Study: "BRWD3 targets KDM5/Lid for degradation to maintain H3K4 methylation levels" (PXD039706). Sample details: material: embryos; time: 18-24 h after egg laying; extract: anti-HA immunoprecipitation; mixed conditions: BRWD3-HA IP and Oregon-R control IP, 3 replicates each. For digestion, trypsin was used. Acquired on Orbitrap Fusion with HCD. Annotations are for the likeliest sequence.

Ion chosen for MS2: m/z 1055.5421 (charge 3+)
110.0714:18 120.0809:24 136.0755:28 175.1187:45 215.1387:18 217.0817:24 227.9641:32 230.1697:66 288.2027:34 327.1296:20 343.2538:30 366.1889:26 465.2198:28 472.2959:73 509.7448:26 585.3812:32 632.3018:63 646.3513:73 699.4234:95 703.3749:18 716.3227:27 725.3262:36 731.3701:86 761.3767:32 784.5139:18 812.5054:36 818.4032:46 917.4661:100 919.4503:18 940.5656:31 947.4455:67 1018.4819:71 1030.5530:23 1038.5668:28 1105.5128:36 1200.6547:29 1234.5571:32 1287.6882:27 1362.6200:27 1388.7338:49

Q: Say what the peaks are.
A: y1 +R (175.1187), y2 +L (288.2027), y5 +QTE (646.3513), y6 +D (761.3767), y8 +GV (917.4661), y9 +L (1030.5530), y11 +GL (1200.6547), y12 +S (1287.6882), y13 +T (1388.7338), b4 (632.3018), b5 +V (731.3701), b6 +S (818.4032), b7 +E (947.4455), b8 +A (1018.4819), b9 +S (1105.5128), b10 +E (1234.5571), b11 +Q (1362.6200), a5 (703.3749), a7 (919.4503), LT internal (215.1387), SE internal (217.0817), intact tag (230.1697)

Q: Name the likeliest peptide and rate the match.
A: [TMT6plex]-GGC[Carbamidomethyl]QVSEASEQSLTITSGLLGVDQTELR [highly likely, 90%]

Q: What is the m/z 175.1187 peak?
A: Ion: y1. m/z: 175.1187. Corresponds to the last residue (R), charge 1+.

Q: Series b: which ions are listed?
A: b4, b5, b6, b7, b8, b9, b10 and b11.

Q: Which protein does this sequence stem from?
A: Myosin heavy chain 95F (jar, Q01989), residues 360 to 387.